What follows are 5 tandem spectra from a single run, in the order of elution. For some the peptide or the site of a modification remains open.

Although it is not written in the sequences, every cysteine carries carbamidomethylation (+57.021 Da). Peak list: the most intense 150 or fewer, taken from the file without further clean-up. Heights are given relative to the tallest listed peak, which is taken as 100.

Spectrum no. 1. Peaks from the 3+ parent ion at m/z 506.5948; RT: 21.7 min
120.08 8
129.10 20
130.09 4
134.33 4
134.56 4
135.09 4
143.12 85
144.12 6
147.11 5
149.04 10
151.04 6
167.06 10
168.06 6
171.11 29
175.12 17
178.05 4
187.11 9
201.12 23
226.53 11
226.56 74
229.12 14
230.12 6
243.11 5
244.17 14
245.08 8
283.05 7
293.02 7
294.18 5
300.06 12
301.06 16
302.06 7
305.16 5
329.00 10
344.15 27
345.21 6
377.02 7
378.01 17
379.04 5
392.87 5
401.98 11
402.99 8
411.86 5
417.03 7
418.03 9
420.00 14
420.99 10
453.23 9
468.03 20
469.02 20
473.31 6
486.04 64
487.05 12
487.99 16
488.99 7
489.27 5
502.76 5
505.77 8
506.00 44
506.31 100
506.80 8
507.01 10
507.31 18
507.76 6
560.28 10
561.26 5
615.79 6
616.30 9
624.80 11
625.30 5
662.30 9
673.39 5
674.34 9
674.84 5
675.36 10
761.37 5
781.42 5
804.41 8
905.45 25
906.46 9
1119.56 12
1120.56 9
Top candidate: AVVEDVTESDKTPK, firm
Precursor error: +0.3 ppm
Interpreted peaks:
  143.12 a2
  171.11 b2
  344.15 VED internal
  905.45 y8
  129.10 y1-18
  244.17 y2
  1119.56 y10
  624.80 y11^2
  675.36 y6
  560.28 y10^2
  1120.56 y10 M+1
  906.46 y8 M+1
  674.34 y12^2
  453.23 y8^2
  616.30 y11-17^2
  804.41 y7
  345.21 y3
  615.79 y11-18^2
  473.31 y4
  144.12 a2 M+1
  147.11 y1
  502.76 y9^2
  674.84 y12^2 M+1
  130.09 y1-17

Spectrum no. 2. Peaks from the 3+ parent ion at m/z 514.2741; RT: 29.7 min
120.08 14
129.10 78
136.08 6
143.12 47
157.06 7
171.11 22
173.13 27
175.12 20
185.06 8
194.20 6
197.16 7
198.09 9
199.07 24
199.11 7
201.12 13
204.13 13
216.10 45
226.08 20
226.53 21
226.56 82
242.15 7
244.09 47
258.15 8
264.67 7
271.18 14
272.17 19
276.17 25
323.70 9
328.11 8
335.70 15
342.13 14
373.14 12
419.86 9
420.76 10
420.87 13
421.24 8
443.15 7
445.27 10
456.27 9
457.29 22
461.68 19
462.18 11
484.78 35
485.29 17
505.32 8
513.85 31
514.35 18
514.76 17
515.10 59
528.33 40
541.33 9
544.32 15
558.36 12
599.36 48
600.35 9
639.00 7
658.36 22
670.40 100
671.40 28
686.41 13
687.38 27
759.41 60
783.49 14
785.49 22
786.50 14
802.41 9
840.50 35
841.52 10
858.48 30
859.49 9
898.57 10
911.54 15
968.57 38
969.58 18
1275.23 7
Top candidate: NEESLGAGIAAAGKPR, firm
Precursor error: -0.0 ppm
Interpreted peaks:
  670.40 y7
  599.36 y6
  244.09 b2
  143.12 LG-28 internal
  216.10 a2
  528.33 y5
  968.57 y11
  840.50 y9
  484.78 y11^2
  671.40 y7 M+1
  173.13 SL-28 internal
  457.29 y4
  171.11 LG internal
  175.12 y1
  226.08 b2-18
  272.17 y2
  485.29 y11^2 M+1
  911.54 y10
  335.70 y7^2
  783.49 y8
  201.12 SL internal
  373.14 b3
  420.76 y9^2
  456.27 y10^2
  541.33 y12^2
  258.15 SLG internal
  242.15 LGA internal
  264.67 y5^2

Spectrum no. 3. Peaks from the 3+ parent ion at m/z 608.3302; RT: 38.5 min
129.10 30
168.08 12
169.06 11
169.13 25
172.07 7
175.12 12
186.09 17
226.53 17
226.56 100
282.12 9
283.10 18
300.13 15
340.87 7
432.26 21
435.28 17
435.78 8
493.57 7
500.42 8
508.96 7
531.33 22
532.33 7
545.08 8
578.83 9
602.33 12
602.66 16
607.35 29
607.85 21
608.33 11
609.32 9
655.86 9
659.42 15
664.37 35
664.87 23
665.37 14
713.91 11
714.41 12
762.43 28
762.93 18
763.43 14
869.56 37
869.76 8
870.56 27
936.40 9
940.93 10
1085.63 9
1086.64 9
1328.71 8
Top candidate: QGNPVNGASEPLKVGSVR(me), speculative
Interpreted peaks:
  869.56 y8
  664.37 y13^2
  762.43 y15^2
  870.56 y8 M+1
  664.87 y13^2 M+1
  531.33 y5
  432.26 y4
  762.93 y15^2 M+1
  283.10 b3-17
  186.09 b2
  435.28 y8^2
  602.66 precursor-17^3
  659.42 y6
  300.13 b3
  665.37 y13^2 M+2
  763.43 y15^2 M+2
  602.33 precursor-18^3
  714.41 y14^2 M+1
  168.08 b2-18
  713.91 y14^2
  608.33 precursor^3
  169.06 b2-17
  1085.63 y10
  1086.64 y10 M+1
  282.12 b3-18
  655.86 y13-17^2
  578.83 y11^2
  435.78 y8^2 M+1
  532.33 y5 M+1
  172.07 GN internal

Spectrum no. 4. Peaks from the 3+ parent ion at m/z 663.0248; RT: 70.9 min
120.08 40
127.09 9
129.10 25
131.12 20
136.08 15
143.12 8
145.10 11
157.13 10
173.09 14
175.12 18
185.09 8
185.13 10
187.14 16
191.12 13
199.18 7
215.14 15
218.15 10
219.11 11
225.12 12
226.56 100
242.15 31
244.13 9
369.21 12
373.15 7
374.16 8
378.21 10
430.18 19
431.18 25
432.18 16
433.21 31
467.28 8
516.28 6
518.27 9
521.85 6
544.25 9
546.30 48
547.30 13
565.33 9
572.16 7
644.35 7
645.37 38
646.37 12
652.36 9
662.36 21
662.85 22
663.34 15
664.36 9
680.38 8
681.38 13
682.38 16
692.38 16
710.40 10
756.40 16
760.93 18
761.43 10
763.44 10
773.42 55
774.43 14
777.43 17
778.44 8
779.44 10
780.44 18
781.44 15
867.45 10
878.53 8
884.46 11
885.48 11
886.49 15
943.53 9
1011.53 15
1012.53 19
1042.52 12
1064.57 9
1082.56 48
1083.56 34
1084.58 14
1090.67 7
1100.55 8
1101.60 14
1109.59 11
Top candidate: SPLALTSSGAASGIQVLSNGR with an M+1 precursor, firm
Interpreted peaks:
  773.42 y7
  546.30 y5
  1082.56 b13-18
  645.37 y6
  1083.56 b13-18 M+1
  433.21 y4
  175.12 y1
  756.40 y7-17
  886.49 y8
  1084.58 y11-17
  774.43 y7 M+1
  1101.60 y11
  547.30 y5 M+1
  646.37 y6 M+1
  369.21 b4
  885.48 b10
  378.21 y7-18^2
  867.45 b10-18
  652.36 b7-18
  565.33 b6-18
  943.53 y9
  185.09 b2
  1100.55 b13

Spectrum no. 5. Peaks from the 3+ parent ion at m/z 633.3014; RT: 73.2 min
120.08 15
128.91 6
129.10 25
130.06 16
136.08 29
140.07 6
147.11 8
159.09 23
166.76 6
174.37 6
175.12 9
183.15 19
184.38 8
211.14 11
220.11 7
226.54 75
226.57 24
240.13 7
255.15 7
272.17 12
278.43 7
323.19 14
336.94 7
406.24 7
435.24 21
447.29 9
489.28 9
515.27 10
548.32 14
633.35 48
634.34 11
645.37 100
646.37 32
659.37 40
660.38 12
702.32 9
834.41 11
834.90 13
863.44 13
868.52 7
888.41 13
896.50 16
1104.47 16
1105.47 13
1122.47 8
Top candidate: ETGQ(deam)RFWESMPIYPR, good
Precursor error: -0.3 ppm
Interpreted peaks:
  645.37 y5
  646.37 y5 M+1
  136.08 imm Y
  159.09 imm W
  435.24 y3
  183.15 PI-28 internal
  1104.47 b9-18
  120.08 imm F
  548.32 y4
  323.19 y5^2
  863.44 y7
  834.90 y13^2 M+1
  888.41 b7-18
  1105.47 b9-18 M+1
  272.17 y2
  211.14 PI internal
  834.41 y13^2
  702.32 b6-18
  175.12 y1
  255.15 y2-17

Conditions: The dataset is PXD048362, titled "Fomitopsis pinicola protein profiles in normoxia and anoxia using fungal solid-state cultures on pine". The sample was obtained from Fomitopsis pinicola. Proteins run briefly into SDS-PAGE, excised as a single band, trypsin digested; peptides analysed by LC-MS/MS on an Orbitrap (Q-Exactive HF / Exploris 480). Cleavage enzyme: trypsin. Acquisition instrument: Orbitrap Exploris 480.